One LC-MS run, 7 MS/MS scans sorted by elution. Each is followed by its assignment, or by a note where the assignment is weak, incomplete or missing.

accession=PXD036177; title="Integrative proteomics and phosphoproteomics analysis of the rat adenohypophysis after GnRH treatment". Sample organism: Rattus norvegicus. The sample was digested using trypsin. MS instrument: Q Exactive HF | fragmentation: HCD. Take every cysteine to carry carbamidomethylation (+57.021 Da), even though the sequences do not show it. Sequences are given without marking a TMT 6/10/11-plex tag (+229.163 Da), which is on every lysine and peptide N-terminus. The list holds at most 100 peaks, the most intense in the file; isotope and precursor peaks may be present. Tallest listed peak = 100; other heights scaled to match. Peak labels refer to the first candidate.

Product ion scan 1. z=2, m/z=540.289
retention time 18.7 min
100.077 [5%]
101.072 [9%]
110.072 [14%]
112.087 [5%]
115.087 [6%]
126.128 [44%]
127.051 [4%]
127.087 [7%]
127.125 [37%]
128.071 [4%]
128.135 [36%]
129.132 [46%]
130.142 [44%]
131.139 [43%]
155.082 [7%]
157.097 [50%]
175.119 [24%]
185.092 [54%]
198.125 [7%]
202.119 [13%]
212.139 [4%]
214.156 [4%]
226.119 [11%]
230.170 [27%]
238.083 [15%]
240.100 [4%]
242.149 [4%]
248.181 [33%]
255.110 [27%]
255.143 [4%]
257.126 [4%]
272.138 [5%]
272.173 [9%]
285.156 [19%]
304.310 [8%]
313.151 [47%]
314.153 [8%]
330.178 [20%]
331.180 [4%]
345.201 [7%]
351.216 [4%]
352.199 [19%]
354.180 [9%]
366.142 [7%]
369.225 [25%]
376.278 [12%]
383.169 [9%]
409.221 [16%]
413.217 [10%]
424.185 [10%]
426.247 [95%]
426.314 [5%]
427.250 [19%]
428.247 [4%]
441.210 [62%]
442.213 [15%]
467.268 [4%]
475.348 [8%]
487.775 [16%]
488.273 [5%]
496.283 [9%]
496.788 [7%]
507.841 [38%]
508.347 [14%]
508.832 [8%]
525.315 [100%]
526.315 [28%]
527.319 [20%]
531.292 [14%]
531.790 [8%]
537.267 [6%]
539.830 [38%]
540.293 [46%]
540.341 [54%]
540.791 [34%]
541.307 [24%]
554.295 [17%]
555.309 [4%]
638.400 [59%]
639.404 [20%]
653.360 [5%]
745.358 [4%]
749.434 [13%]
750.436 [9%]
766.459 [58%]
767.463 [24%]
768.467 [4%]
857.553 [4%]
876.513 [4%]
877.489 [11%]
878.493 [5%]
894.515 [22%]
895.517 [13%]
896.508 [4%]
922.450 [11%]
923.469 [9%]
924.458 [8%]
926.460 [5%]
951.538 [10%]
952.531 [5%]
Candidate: unassigned

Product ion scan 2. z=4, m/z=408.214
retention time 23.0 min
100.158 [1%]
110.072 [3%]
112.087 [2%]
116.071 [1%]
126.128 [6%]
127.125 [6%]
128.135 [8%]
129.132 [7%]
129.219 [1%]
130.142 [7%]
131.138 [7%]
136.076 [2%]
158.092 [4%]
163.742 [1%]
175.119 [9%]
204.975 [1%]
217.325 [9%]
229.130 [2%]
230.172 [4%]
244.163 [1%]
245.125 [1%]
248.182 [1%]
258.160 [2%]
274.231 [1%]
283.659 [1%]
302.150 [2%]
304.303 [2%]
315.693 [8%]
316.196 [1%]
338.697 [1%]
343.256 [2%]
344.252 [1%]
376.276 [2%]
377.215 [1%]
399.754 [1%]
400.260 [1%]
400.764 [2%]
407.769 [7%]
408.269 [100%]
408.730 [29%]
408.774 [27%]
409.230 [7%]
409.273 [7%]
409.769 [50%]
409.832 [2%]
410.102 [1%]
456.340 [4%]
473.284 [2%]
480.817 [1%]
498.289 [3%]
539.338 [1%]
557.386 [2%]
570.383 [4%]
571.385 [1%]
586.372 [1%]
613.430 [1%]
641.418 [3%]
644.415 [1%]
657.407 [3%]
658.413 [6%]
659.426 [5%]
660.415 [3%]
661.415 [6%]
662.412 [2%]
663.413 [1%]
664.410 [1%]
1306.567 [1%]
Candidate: no reliable match

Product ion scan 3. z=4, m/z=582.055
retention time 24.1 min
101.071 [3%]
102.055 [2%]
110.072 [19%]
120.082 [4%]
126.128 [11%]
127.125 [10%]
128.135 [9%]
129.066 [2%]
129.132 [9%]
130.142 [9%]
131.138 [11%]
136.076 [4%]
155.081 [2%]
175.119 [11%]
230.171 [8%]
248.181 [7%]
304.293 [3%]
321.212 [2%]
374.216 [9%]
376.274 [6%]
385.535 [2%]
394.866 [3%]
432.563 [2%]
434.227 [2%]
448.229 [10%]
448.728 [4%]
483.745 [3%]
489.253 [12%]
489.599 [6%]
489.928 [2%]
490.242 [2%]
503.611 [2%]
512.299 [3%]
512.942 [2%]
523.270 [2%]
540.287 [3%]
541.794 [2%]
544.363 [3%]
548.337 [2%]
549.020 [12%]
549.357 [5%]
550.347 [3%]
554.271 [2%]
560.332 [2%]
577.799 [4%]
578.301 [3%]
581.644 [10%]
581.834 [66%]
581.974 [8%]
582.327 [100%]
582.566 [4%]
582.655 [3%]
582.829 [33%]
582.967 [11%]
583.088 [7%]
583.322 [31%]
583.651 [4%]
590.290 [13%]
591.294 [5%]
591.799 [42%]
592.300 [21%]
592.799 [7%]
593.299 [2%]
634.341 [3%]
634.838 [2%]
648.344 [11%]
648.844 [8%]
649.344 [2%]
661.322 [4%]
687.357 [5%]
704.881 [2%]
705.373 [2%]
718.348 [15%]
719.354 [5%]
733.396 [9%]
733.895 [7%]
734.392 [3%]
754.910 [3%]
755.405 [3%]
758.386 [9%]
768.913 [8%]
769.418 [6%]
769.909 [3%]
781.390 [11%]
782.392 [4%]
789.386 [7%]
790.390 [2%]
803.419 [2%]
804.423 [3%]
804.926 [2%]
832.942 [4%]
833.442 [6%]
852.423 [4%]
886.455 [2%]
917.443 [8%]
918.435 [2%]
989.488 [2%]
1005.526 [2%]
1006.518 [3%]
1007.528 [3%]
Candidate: no reliable match

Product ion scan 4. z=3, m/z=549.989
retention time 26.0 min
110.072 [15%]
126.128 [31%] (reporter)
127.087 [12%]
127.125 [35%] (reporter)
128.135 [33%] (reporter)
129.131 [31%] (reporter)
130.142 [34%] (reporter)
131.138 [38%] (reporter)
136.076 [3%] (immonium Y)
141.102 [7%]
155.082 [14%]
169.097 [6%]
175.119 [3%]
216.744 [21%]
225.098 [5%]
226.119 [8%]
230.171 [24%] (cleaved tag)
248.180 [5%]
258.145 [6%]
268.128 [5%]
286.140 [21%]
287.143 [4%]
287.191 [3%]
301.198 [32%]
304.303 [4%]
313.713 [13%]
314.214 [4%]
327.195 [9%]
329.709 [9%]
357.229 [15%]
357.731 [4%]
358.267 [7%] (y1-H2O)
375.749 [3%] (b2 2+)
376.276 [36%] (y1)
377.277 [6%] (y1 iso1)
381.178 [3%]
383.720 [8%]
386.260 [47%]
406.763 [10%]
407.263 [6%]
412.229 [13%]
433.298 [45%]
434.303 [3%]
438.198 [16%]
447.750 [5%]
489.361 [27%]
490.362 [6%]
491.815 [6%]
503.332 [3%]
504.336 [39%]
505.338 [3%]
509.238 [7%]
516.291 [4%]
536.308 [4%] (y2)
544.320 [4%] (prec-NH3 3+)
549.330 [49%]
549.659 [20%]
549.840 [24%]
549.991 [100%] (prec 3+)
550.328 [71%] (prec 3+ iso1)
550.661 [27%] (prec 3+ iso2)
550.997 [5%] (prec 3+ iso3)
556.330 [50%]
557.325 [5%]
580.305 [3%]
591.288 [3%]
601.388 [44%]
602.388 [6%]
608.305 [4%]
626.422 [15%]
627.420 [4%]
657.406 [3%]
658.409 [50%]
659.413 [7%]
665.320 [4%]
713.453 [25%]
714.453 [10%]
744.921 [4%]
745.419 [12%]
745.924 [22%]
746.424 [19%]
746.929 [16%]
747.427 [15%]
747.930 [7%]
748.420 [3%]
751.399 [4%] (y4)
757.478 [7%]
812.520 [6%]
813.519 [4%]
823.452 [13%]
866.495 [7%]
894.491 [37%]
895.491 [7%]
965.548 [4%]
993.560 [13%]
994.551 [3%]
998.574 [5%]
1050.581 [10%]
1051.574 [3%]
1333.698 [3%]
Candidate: KYFTNCK
Est. probability: 80%
Alternative assignments: something unlisted (prob. 20%)

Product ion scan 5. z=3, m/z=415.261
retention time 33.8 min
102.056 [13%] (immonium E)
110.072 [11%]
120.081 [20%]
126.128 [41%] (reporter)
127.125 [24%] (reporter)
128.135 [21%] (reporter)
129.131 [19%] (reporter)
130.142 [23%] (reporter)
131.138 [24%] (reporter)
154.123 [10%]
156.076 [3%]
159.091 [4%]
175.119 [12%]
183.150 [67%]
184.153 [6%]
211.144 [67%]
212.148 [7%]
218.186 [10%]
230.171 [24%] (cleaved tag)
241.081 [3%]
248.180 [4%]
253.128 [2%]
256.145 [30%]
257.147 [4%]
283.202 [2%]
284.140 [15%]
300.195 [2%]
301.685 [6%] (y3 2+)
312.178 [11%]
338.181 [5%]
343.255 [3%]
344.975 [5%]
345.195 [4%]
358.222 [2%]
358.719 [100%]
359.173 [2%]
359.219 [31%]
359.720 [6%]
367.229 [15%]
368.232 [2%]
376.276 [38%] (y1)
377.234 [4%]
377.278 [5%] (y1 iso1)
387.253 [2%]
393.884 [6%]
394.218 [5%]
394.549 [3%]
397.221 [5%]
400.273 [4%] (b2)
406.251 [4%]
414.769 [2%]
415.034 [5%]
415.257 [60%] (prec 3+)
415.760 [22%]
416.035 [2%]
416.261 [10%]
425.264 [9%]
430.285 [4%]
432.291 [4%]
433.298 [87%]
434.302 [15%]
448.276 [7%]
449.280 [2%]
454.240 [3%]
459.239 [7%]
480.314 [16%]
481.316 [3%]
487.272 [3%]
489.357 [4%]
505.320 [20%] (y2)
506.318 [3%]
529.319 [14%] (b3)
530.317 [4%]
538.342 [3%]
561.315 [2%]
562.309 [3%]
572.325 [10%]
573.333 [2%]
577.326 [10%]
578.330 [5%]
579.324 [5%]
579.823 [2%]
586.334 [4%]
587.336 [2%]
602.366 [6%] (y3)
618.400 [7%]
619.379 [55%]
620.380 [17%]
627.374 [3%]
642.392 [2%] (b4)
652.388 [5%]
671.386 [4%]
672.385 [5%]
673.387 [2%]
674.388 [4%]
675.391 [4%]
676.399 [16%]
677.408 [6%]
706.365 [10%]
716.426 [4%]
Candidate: AVELPEK
Est. probability: 45%
Alternative assignments: something unlisted (prob. 55%)

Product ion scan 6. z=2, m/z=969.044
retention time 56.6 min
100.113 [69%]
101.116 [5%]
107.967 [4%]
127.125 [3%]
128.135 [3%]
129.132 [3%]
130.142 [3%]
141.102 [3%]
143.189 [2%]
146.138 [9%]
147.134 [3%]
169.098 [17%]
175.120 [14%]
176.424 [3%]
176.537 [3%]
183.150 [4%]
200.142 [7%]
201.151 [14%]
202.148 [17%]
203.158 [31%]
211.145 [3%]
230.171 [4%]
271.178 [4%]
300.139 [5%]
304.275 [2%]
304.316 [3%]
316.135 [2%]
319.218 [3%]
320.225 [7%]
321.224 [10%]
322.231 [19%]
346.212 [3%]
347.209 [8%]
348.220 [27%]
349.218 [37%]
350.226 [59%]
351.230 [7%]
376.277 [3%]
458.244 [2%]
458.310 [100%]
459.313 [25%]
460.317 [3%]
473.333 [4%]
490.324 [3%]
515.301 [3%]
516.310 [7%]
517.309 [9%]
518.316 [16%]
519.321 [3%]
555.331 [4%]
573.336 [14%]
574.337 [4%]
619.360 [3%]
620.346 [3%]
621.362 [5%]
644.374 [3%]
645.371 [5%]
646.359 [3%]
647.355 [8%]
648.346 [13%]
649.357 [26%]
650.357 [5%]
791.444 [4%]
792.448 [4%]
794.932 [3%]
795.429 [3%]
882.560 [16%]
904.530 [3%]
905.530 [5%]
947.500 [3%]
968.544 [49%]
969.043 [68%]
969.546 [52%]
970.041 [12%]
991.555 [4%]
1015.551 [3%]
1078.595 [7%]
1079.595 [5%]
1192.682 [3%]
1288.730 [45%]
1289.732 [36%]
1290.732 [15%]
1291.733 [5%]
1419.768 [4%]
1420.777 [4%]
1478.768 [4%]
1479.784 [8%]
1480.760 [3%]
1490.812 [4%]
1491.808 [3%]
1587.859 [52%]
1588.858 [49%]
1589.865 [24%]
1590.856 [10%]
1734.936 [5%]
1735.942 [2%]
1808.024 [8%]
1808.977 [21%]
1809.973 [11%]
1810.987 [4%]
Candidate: no confident match

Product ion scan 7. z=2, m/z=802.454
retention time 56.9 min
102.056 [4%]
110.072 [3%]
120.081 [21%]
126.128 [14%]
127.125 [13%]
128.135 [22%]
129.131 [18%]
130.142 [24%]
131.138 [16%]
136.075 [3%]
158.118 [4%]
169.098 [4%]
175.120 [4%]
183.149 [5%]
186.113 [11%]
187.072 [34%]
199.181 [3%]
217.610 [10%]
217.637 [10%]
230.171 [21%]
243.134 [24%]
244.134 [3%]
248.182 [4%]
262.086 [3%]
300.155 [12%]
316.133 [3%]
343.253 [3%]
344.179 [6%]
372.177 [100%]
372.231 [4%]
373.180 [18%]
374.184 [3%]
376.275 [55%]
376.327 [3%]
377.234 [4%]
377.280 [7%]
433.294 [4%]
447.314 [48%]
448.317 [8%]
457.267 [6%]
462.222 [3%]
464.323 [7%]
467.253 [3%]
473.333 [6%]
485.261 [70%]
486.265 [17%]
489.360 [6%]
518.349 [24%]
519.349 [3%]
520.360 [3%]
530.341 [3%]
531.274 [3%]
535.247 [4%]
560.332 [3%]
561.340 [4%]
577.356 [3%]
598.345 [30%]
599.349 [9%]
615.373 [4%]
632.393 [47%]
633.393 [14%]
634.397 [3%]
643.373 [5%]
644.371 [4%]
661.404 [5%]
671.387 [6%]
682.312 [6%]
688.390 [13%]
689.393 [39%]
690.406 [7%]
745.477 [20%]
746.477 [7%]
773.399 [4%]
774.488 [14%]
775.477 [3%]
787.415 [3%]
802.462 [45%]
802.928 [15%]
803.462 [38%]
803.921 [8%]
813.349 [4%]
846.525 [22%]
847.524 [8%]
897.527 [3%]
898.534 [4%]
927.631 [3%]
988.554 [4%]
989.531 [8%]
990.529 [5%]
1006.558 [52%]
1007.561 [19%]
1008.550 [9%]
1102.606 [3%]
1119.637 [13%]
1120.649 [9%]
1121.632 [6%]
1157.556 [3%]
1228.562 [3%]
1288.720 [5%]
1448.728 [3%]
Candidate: no peptide assigned